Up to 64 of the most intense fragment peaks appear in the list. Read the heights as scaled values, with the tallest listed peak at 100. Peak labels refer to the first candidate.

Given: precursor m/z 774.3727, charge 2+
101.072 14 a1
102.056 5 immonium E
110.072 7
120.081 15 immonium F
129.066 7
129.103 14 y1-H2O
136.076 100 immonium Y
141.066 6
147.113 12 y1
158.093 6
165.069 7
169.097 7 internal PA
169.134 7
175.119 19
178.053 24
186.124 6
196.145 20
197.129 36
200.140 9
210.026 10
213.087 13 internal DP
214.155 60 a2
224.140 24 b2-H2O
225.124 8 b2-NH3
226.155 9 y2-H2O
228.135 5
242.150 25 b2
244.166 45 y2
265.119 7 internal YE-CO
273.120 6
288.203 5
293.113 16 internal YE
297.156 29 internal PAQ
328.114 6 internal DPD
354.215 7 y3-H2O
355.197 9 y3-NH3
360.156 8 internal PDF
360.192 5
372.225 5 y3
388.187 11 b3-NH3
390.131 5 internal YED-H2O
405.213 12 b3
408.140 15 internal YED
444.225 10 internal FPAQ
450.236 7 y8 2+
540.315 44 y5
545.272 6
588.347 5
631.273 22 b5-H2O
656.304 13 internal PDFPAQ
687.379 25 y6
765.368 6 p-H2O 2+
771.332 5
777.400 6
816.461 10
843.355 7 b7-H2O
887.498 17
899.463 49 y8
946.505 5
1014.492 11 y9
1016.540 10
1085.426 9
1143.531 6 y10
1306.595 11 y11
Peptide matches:
  QLYEDPDFPAQPK	almost certain
Modified residues: none
Elemental formula: C71H102N16O23
Monoisotopic mass: 1546.7304 Da
Matched intensity: 73%
Cleavages seen: 9 of 12
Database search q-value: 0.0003

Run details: The sample comes from Macrostomum lignano. Conditions of this sample: strain: DV1; material: tail tissue; extract: deglycosylated. For digestion, trypsin was used. Fragmentation by HCD; spectra measured on Q Exactive.